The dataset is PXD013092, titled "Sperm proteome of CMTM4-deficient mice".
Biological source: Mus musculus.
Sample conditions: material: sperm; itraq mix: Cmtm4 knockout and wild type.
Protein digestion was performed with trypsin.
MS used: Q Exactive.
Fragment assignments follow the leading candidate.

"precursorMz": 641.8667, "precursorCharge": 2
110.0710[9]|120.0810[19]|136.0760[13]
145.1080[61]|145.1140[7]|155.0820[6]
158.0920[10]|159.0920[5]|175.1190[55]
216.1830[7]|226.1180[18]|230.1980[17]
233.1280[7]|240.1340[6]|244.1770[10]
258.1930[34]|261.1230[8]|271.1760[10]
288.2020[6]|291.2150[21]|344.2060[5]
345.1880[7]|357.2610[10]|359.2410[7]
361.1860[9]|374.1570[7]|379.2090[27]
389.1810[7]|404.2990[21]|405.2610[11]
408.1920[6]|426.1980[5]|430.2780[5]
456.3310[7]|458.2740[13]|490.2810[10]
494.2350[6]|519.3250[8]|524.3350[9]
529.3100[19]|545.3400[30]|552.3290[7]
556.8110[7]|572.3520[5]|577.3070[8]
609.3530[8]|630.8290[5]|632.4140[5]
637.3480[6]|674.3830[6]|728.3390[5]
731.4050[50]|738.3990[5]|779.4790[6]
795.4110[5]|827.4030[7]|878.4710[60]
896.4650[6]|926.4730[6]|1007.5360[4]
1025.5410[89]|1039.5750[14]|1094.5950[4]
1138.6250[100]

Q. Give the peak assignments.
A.
120.0810  immonium F
145.1080  intact tag
158.0920  y1-17
175.1190  y1
216.1830  a1
244.1770  b1
357.2610  b2
379.2090  y3
456.3310  b3
494.2350  y4
728.3390  y6
827.4030  y7
926.4730  y8

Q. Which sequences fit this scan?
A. (itraq4)-VLVVSFDGFR
Confidence in the match: firm
Next best: none

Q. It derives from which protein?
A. Ectonucleotide pyrophosphatase/phosphodiesterase family member 5 (Enpp5, Q9EQG7), residues 30 to 39.